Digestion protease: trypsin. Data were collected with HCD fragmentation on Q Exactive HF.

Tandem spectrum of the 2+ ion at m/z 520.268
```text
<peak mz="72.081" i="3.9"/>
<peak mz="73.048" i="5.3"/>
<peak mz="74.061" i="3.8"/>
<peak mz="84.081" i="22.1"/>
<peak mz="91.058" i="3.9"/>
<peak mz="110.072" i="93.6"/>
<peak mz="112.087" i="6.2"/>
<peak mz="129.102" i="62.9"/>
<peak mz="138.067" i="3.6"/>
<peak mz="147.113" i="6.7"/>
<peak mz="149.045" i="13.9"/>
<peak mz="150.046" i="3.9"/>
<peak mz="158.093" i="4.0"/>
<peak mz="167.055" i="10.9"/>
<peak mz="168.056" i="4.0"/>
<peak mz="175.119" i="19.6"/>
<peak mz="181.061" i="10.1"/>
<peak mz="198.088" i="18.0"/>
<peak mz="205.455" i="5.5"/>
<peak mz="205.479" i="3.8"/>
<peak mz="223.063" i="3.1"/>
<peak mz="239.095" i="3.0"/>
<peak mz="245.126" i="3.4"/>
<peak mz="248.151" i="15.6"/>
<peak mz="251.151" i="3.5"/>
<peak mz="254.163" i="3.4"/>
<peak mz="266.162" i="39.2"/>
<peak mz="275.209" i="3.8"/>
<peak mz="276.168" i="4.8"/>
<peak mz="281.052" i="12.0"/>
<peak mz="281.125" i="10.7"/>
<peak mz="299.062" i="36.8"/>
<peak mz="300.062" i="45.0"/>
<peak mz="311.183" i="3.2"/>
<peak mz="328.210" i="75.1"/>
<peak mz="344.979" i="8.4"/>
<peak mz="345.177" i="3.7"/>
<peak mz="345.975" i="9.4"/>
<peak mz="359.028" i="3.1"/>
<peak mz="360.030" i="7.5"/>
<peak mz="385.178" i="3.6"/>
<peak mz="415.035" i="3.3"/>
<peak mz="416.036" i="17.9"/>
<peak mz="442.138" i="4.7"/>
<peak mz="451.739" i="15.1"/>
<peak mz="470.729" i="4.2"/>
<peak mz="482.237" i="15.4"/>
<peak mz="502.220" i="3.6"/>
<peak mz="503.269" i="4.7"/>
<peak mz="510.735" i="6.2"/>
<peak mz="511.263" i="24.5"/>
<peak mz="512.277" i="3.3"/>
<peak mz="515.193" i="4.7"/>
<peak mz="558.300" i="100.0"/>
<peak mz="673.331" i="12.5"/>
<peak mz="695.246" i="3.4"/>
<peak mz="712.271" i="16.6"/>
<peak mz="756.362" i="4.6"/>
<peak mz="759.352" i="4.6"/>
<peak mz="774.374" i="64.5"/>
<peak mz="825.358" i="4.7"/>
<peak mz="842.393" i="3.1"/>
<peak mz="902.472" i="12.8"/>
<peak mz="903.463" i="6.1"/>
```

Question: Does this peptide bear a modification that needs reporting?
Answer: No.

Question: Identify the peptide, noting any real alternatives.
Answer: HKTDPSAAGR 98%

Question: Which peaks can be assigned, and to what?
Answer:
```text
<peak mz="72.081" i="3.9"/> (?)
<peak mz="73.048" i="5.3"/> (?)
<peak mz="74.061" i="3.8"/> (T immonium)
<peak mz="84.081" i="22.1"/> (K-NH3 immonium)
<peak mz="91.058" i="3.9"/> (?)
<peak mz="110.072" i="93.6"/> (H immonium)
<peak mz="112.087" i="6.2"/> (R-NH3 immonium)
<peak mz="129.102" i="62.9"/> (?)
<peak mz="138.067" i="3.6"/> (?)
<peak mz="147.113" i="6.7"/> (?)
<peak mz="149.045" i="13.9"/> (?)
<peak mz="150.046" i="3.9"/> (?)
<peak mz="158.093" i="4.0"/> (y1-NH3)
<peak mz="167.055" i="10.9"/> (?)
<peak mz="168.056" i="4.0"/> (?)
<peak mz="175.119" i="19.6"/> (y1)
<peak mz="181.061" i="10.1"/> (?)
<peak mz="198.088" i="18.0"/> (?)
<peak mz="205.455" i="5.5"/> (?)
<peak mz="205.479" i="3.8"/> (?)
<peak mz="223.063" i="3.1"/> (?)
<peak mz="239.095" i="3.0"/> (?)
<peak mz="245.126" i="3.4"/> (?)
<peak mz="248.151" i="15.6"/> (b2-H2O)
<peak mz="251.151" i="3.5"/> (?)
<peak mz="254.163" i="3.4"/> (?)
<peak mz="266.162" i="39.2"/> (b2)
<peak mz="275.209" i="3.8"/> (?)
<peak mz="276.168" i="4.8"/> (?)
<peak mz="281.052" i="12.0"/> (?)
<peak mz="281.125" i="10.7"/> (?)
<peak mz="299.062" i="36.8"/> (?)
<peak mz="300.062" i="45.0"/> (?)
<peak mz="311.183" i="3.2"/> (?)
<peak mz="328.210" i="75.1"/> (?)
<peak mz="344.979" i="8.4"/> (?)
<peak mz="345.177" i="3.7"/> (internal KTD)
<peak mz="345.975" i="9.4"/> (?)
<peak mz="359.028" i="3.1"/> (?)
<peak mz="360.030" i="7.5"/> (?)
<peak mz="385.178" i="3.6"/> (?)
<peak mz="415.035" i="3.3"/> (?)
<peak mz="416.036" i="17.9"/> (?)
<peak mz="442.138" i="4.7"/> (?)
<peak mz="451.739" i="15.1"/> (y9^2)
<peak mz="470.729" i="4.2"/> (?)
<peak mz="482.237" i="15.4"/> (b4)
<peak mz="502.220" i="3.6"/> (?)
<peak mz="503.269" i="4.7"/> (?)
<peak mz="510.735" i="6.2"/> (?)
<peak mz="511.263" i="24.5"/> (precursor-H2O^2)
<peak mz="512.277" i="3.3"/> (?)
<peak mz="515.193" i="4.7"/> (?)
<peak mz="558.300" i="100.0"/> (y6)
<peak mz="673.331" i="12.5"/> (y7)
<peak mz="695.246" i="3.4"/> (?)
<peak mz="712.271" i="16.6"/> (?)
<peak mz="756.362" i="4.6"/> (y8-H2O)
<peak mz="759.352" i="4.6"/> (?)
<peak mz="774.374" i="64.5"/> (y8)
<peak mz="825.358" i="4.7"/> (?)
<peak mz="842.393" i="3.1"/> (?)
<peak mz="902.472" i="12.8"/> (y9)
<peak mz="903.463" i="6.1"/> (?)
```